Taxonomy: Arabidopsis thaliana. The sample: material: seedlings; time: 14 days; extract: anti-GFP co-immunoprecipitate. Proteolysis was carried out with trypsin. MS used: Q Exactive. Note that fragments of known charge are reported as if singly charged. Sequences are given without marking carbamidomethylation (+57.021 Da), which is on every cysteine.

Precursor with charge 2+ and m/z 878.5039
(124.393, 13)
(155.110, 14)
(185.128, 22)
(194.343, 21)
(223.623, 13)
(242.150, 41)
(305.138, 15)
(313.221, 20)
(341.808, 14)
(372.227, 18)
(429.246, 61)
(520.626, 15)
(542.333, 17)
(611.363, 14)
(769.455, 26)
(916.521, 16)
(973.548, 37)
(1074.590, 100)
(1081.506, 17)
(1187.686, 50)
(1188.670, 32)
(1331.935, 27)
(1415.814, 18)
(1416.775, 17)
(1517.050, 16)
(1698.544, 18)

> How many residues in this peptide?
It contains 18 residues.

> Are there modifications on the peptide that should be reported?
No, none.

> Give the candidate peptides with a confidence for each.
ALGVDILTGFGAVLGPQK
Chance of being right: 99%

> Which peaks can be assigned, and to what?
{"185.13": "b2", "242.15": "b3", "372.23": "y3", "429.25": "y4", "542.33": "y5", "769.46": "y8", "916.52": "y9", "973.55": "y10", "1074.59": "y11", "1187.69": "y12", "1415.81": "y14"}